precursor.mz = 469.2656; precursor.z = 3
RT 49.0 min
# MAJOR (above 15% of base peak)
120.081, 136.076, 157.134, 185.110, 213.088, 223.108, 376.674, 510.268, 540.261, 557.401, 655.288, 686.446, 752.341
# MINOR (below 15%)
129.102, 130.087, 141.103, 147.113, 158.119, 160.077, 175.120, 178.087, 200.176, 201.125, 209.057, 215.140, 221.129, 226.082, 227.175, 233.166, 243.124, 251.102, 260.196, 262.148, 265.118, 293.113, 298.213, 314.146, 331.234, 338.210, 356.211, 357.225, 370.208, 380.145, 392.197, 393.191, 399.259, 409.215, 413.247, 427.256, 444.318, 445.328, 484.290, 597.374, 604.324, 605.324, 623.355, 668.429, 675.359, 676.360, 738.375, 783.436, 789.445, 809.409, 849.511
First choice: KVNAALADLTFSR (highly likely, 90%)
Calculated mass: 1404.7725 Da
Matched intensity: 15%
From protein: Large ribosomal subunit protein uL22 (rplV, Q57CR3)
Residues: 40-52
Marked peaks:
y1	175.120
y2	262.148
y3	409.215
y4	510.268
y5	623.355
y6	738.375
y7	809.409
b4	413.247
b5	484.290
b6	597.374
b8	783.436
y3-NH3	392.197
a2	200.176
immonium F	120.081
Looks chimeric with: SYEIIALK/2 at m/z 468.77, with y1 147.113, b2 251.102, y2 260.196, y3 331.234, b3 380.145, y4 444.318, y5 557.401, y6 686.446, y7 849.511

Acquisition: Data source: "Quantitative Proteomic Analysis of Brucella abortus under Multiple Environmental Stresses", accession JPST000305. Sample source (organism): Brucella abortus. Recorded for this sample: strain: 104-M; material: cells. The peptides result from digestion with trypsin. The instrument in this experiment was Q Exactive.